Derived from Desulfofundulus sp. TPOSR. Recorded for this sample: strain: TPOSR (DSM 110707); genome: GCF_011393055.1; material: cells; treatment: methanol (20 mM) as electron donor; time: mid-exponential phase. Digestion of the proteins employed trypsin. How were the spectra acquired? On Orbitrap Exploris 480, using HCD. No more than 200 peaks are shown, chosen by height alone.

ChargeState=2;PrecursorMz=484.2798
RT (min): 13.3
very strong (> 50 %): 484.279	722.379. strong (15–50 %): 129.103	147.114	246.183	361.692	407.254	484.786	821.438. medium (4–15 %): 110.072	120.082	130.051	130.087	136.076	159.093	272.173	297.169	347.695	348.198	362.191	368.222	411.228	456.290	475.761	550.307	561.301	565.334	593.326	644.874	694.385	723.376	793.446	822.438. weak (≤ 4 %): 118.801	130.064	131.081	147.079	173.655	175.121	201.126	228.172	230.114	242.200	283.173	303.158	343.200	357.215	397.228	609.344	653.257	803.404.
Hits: {"RIHWEVK": "70%"}
Measured neutral mass: 966.545 Da
Peak identities: 147.114 y1, 246.183 y2, 561.301 y4, 407.254 b3, 593.326 b4, 297.169 b4++, 722.379 b5, 361.692 b5++, 821.438 b6, 411.228 b6++, 129.103 y1-H2O, 130.087 y1-NH3, 228.172 y2-H2O, 357.215 y3-H2O, 793.446 y6-H2O, 397.228 y6-H2O++, 242.200 a2, 694.385 a5, 475.761 p-NH3++, 484.279 p++, 110.072 H immonium, 159.093 W immonium, 362.191 b5++ iso1, 723.376 b5 iso1, 822.438 b6 iso1